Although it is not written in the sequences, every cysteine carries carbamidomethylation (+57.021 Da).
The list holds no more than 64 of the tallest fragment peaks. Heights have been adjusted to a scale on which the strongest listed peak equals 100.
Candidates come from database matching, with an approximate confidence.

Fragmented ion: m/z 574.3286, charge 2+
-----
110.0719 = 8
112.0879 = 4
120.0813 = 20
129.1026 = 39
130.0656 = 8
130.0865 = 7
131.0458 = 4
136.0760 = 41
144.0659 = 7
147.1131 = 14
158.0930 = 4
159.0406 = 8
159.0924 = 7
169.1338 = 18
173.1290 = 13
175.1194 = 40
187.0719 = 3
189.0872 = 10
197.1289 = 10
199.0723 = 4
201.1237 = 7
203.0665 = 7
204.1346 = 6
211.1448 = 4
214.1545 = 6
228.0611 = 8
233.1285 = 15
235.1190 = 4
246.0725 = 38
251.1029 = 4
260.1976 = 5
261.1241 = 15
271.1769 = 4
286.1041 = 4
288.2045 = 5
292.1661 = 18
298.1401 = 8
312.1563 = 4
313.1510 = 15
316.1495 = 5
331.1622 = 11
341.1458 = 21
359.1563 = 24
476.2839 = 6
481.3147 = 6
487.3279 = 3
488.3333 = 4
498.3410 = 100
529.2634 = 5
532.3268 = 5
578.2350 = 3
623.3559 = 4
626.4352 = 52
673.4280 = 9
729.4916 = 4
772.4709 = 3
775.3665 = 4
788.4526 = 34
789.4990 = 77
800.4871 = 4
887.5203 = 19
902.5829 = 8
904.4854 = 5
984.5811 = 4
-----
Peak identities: 175.1194 -> y(1), 288.2045 -> y(2), 498.3410 -> y(4), 626.4352 -> y(5), 789.4990 -> y(6), 902.5829 -> y(7), 159.0406 -> b(1), 246.0725 -> b(2), 359.1563 -> b(3), 158.0930 -> y(1)-17, 271.1769 -> y(2)-17, 481.3147 -> y(4)-17, 772.4709 -> y(6)-17, 228.0611 -> b(2)-18, 341.1458 -> b(3)-18, 131.0458 -> a(1), 331.1622 -> a(3), 173.1290 -> internal SL-28, 201.1237 -> internal SL, 211.1448 -> internal PI, 292.1661 -> internal YK, 112.0879 -> Imm-R-17, 136.0760 -> Imm-Y
Putative IDs:
1) [Carbamyl]-DSLYKPILR - 99%
Formula: C52H86N14O15; Error: +2.6 ppm; Explained intensity: 58%; Bond coverage: 7 of 8; From protein: Ribosome biogenesis protein BMS1 homolog (BMS1, Q14692); Protein positions: 1148-1156; Residues whose order the peaks leave open: P6-I7

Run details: The biological material was derived from Homo sapiens. Digestion was done with trypsin. Dissociation method: HCD.